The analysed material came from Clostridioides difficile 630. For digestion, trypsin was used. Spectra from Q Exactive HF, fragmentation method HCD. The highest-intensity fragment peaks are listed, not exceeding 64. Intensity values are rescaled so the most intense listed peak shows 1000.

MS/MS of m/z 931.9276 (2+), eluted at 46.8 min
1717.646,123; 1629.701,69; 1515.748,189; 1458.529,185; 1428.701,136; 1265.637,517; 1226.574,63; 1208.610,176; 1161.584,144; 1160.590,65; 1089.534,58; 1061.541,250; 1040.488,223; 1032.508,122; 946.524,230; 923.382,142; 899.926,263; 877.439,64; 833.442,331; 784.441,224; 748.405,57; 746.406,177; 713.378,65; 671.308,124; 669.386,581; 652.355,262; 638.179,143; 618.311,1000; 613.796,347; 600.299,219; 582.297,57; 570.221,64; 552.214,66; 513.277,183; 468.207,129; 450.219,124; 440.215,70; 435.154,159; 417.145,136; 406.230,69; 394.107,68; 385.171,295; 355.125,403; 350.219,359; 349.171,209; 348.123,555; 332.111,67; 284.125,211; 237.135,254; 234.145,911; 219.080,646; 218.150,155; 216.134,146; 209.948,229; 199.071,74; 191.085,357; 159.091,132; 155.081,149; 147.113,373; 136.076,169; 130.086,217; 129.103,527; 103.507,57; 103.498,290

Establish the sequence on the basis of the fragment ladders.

Precursor neutral mass is 1861.841 Da (m/z 931.9276, charge state 2+).

y series (read from the C-terminus; start 19.018, water plus a proton):
y1 147.113: +128.095 = K
y2 234.145: +87.032 = S
y3 349.171: +115.026 = a gap consistent with D
y4 450.219: +101.048 = T
y6 618.311: +168.092 = a mass that would fit A + P
y7 746.406: +128.095 = K
y8 833.442: +87.036 = S
y9 946.524: +113.082 = L/I
y10 1061.541: +115.017 = D
y11 1208.610: +147.069 = F
y12 1265.637: +57.027 = G
y13 1428.701: +163.064 = Y
y14 1515.748: +87.047 = S
From the final y ion to the full peptide (MH+): 347.10 = an unresolved gap

b ladder from the N-terminus, baseline proton = 1.007:
b2 219.080: +218.073 = a mass that would fit A + M(+15.99), or M + S
b3 348.123: +129.043 = E
b4 435.154: +87.031 = S
b? 1629.701: +1194.547 = an unresolved gap
The last b ion falls 215.14 short of MH+ minus water, which corresponds to a mass that would fit K + S

Combined: (218.073 Da)ESYGFDLSK(168.092 Da)T(115.026 Da)SK. These steps give only the mass of each gap. Leu and Ile weigh the same, so both are written L.

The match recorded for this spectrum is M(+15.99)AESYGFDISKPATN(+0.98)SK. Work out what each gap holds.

Gap 218.073 -> M(+15.99)A (218.073)
Gap 168.092 -> PA (168.090)
Gap 115.026 -> N(+0.98) (115.027)
Its calculated mass is 1861.840 Da, and the precursor gives 1861.841.

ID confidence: firm
Interpreted peaks: 147.11 -> y1 +K, 234.15 -> y2 +S, 349.17 -> y3 +N(+0.98), 450.22 -> y4 +T, 618.31 -> y6 +PA, 746.41 -> y7 +K, 833.44 -> y8 +S, 946.52 -> y9 +I, 1061.54 -> y10 +D, 1208.61 -> y11 +F, 1265.64 -> y12 +G, 1428.70 -> y13 +Y, 1515.75 -> y14 +S, 219.08 -> b2 +M(+15.99)A, 348.12 -> b3 +E, 435.15 -> b4 +S, 1629.70 -> b15, 129.10 -> y1-H2O, 130.09 -> y1-NH3, 216.13 -> y2-H2O, 600.30 -> y6-H2O, 155.08 -> b2-CH4SO, 284.13 -> b3-CH4SO, 417.15 -> b4-H2O, 191.09 -> a2, 899.93 -> prec-CH4SO^2+, 385.17 -> int PATN(+0.98), 136.08 -> imm(Y)